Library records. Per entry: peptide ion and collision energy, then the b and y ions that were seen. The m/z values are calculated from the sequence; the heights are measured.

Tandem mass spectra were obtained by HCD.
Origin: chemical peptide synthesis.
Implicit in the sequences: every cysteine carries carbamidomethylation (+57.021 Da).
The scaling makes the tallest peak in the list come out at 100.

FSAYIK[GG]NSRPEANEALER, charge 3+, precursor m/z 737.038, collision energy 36
BEGIN PEAKS
* 175.119 24 y1
* 235.108 19 b2
* 304.162 2 y2
* 306.145 10 b3
* 417.246 3 y3
* 469.208 4 b4
* 488.283 15 y4
* 514.754 2 y9 2+
* 592.805 4 y10 2+
* 617.325 3 y5
* 636.321 14 y11 2+
* 693.342 49 y12 2+
* 731.368 3 y6
* 796.894 2 b13 2+
* 802.405 13 y7
* 814.411 100 y13 2+
* 870.953 74 y14 2+
* 931.448 4 y8
* 952.485 71 y15 2+
* 953.476 9 b16 2+
* 988.003 57 y16 2+
* 1028.501 41 y9
* 1031.519 46 y17 2+
END PEAKS

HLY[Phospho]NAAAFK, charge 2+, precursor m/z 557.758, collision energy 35
BEGIN PEAKS
* 147.113 100 y1
* 251.150 47 b2
* 294.181 64 y2
* 340.134 16 b5 2+
* 365.218 29 y3
* 375.652 4 b6 2+
* 436.255 4 y4
* 494.180 14 b3
* 507.293 4 y5
* 608.223 20 b4
* 679.260 69 b5
* 750.297 74 b6
* 821.334 60 b7
* 864.365 20 y7
* 968.403 5 b8
* 977.449 23 y8
END PEAKS

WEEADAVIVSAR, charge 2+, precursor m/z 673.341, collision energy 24
BEGIN PEAKS
* 175.119 6 y1
* 316.129 60 b2
* 333.188 21 y3
* 432.257 29 y4
* 445.172 26 b3
* 516.209 12 b4
* 545.341 49 y5
* 631.236 12 b5
* 644.409 33 y6
* 715.446 32 y7
* 801.341 9 b7
* 830.473 38 y8
* 901.510 42 y9
* 914.425 5 b8
* 1030.553 100 y10
* 1159.595 21 y11
END PEAKS

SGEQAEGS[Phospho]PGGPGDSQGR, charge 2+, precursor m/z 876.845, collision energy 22
BEGIN PEAKS
* 175.119 10 y1
* 232.140 12 y2
* 274.103 7 b3
* 402.162 20 b4
* 447.231 25 y4
* 473.199 29 b5
* 602.242 46 b6
* 659.263 10 b7
* 676.267 10 y14 2+
* 716.332 43 y7
* 740.297 22 y15 2+
* 773.354 23 y8
* 927.428 100 y10
* 1037.357 10 b11
* 1151.448 50 y12
* 1280.490 24 y13
* 1306.458 10 b14
* 1351.527 16 y14
END PEAKS

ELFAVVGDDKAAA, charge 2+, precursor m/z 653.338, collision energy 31
BEGIN PEAKS
* 161.092 15 y2
* 232.129 2 y3
* 243.134 91 b2
* 360.224 16 y4
* 373.688 2 y8 2+
* 390.202 60 b3
* 423.222 3 y9 2+
* 461.239 60 b4
* 475.251 22 y5
* 537.777 1 b10 2+
* 560.308 37 b5
* 573.295 1 b11 2+
* 590.278 13 y6
* 647.299 94 y7
* 659.376 10 b6
* 716.398 1 b7
* 746.368 100 y8
* 845.436 40 y9
* 916.473 32 y10
* 1063.542 20 y11
* 1074.547 2 b10
* 1145.584 6 b11
* 1216.621 2 b12
END PEAKS

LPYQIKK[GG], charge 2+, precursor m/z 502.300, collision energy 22
BEGIN PEAKS
* 211.144 10 b2
* 261.156 6 y1
* 374.207 3 b3
* 389.251 7 y2
* 397.232 13 y5 2+
* 445.758 100 y6 2+
* 615.350 2 b5
* 630.393 7 y4
* 743.445 4 b6
* 793.457 22 y5
* 890.509 10 y6
END PEAKS

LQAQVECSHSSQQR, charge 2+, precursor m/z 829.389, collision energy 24
BEGIN PEAKS
* 242.150 2 b2
* 708.818 5 y12 2+
* 829.387 100 b7
* 1118.464 2 y9
* 1217.533 2 y10
* 1416.628 2 y12
END PEAKS

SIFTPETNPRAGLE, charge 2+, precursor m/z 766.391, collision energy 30
BEGIN PEAKS
* 148.060 7 y1
* 201.123 47 b2
* 261.145 1 y2
* 348.192 31 b3
* 449.239 16 b4
* 542.275 62 y10 2+
* 545.304 1 y5
* 592.799 14 y11 2+
* 642.357 25 y6
* 756.400 9 y7
* 857.448 20 y8
* 986.490 8 y9
* 1083.543 100 y10
* 1184.591 15 y11
* 1331.659 11 y12
END PEAKS

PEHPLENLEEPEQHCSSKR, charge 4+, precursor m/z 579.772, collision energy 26
BEGIN PEAKS
* 175.119 5 y1
* 352.174 17 b6 2+
* 364.162 7 b3
* 376.845 7 y9 3+
* 409.196 24 b7 2+
* 465.738 20 b8 2+
* 500.568 5 y12 3+
* 530.259 22 b9 2+
* 564.764 100 y9 2+
* 574.298 29 b5
* 594.780 17 b10 2+
* 629.286 34 y10 2+
* 651.643 15 y16 3+
* 693.807 78 y11 2+
* 703.341 15 b6
* 740.343 5 y18 3+
* 750.349 22 y12 2+
* 807.370 17 y13 2+
* 817.384 39 b7
* 871.892 5 y14 2+
* 930.468 15 b8
END PEAKS